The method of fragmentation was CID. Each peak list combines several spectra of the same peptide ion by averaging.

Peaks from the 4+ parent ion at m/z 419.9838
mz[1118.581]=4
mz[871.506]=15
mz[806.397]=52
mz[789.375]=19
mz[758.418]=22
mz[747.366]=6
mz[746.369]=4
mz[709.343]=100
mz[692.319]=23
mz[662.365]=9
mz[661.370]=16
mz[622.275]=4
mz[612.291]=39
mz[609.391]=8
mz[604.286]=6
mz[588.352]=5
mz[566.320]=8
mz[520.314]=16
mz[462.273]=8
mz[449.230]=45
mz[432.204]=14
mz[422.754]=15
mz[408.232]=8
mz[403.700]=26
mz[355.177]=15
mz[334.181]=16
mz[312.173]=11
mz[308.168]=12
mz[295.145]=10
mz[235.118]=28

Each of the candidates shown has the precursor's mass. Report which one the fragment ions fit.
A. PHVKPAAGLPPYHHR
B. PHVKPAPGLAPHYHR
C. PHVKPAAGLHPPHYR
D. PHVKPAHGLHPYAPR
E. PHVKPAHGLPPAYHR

Option A, PHVKPAAGLPPYHHR. b and y ions matched to peaks: 13 for A, 8 for B, 8 for C, 4 for D and 6 for E.

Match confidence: 0.99
Peaks accounted for: b2 at 235.118; y2-NH3 at 295.145; y2 at 312.173; b3 at 334.181; y5 2+ at 355.177; y6 2+ at 403.700; y3-NH3 at 432.204; y3 at 449.230; b4 at 462.273; y4 at 612.291; y5-NH3 at 692.319; y5 at 709.343; b8 at 758.418; y6-NH3 at 789.375; y6 at 806.397; b9 at 871.506; y10 at 1118.581